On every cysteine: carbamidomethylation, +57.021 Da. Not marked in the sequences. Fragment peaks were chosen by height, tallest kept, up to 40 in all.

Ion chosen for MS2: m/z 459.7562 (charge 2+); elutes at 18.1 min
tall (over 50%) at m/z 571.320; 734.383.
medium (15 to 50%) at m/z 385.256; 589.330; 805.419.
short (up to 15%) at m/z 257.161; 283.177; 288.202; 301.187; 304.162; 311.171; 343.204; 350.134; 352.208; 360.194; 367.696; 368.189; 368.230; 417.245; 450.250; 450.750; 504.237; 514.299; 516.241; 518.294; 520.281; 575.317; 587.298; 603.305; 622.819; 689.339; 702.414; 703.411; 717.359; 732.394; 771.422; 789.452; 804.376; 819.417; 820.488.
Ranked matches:
1. LAYGEPLR | 99%
Chemical formula: C42H67N11O12; Calculated monoisotopic mass: 917.4971 Da; Precursor mass error: +0.8 ppm; Share of listed intensity explained: 70%; Bond coverage: 6 of 7; Order taken from the database: L7-R8
Matched peaks:
* 734.383 = y_6
* 571.320 = y_5
* 805.419 = y_7
* 385.256 = y_3
* 367.696 = y_6++
* 514.299 = y_4
* 350.134 = int YGE
* 368.230 = y_3-NH3
* 450.750 = prec-H2O++
* 717.359 = y_6-NH3
* 516.241 = b_5-H2O
* 288.202 = y_2
Probable co-eluting peptide: GASLATLER [z=2] - y_2 304.162, y_3 417.245, y_4 518.294, y_5 589.330, y_6 702.414

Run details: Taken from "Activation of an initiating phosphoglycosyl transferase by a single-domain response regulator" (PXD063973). Source organism: Myxococcus xanthus DK 1622. Recorded for this sample: strain: DK1622 background; material: cells. The protease used was trypsin. Setup: Orbitrap Exploris 480, HCD.